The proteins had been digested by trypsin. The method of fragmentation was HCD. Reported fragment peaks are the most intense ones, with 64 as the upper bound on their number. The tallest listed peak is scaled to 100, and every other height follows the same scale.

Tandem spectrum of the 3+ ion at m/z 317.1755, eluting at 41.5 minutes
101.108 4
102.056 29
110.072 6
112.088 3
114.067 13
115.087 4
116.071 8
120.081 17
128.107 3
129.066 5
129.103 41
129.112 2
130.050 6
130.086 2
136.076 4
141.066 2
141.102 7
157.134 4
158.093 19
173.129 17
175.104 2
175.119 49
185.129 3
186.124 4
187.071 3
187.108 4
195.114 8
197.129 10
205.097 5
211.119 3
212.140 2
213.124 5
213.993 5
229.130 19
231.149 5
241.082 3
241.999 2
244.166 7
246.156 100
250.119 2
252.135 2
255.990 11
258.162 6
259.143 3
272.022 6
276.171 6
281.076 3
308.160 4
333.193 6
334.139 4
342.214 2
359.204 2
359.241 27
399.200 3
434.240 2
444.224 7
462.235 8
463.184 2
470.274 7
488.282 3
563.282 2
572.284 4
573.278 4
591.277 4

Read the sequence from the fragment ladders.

The 3+ precursor at m/z 317.1755 corresponds to a neutral mass of 948.505 Da.

From a start of water plus a proton (19.018), the y ions read from the C-terminal end:
y1 175.119: +156.101 = R
y2 246.156: +71.037 = A
y3 359.241: +113.085 = L/I
y4 488.282: +129.041 = E
Subtract the last y ion from the whole peptide (MH+): 461.23 = an unresolved gap

Series: b; read from: N-terminus; start: a proton (1.007):
b2 276.171: +275.164 = a gap consistent with F + K
b3 333.193: +57.022 = G
b4 462.235: +129.042 = E
b5 591.277: +129.042 = E
Step from the final b ion to the whole peptide (MH+ - H2O): 340.22 = an unresolved gap

Partial sequence: (275.164 Da)GEELAR. Mass does not tell L from I, so L stands for either.

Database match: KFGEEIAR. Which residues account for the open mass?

The gap of 275.164 is KF, calculated 275.163.
Peptide mass: 948.503 Da (calculated).

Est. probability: 0.99
Labelled peaks: a1 (101.11), imm. E (102.06), imm. R-17 (112.09), imm. F (120.08), imm. R (129.11), internal-IA-28 (157.13), y1-17 (158.09), y1 (175.12), internal-IA (185.13), internal-GE (187.07), internal-FG (205.10), y2-17 (229.13), y2 (246.16), b2-18 (258.16), b2-17 (259.14), b2 (276.17), b3 (333.19), internal-FGE (334.14), y3-17 (342.21), y3 (359.24), a4 (434.24), b4-18 (444.22), b4 (462.24), internal-FGEE (463.18), y4-18 (470.27), y4 (488.28), a5 (563.28), b5 (591.28)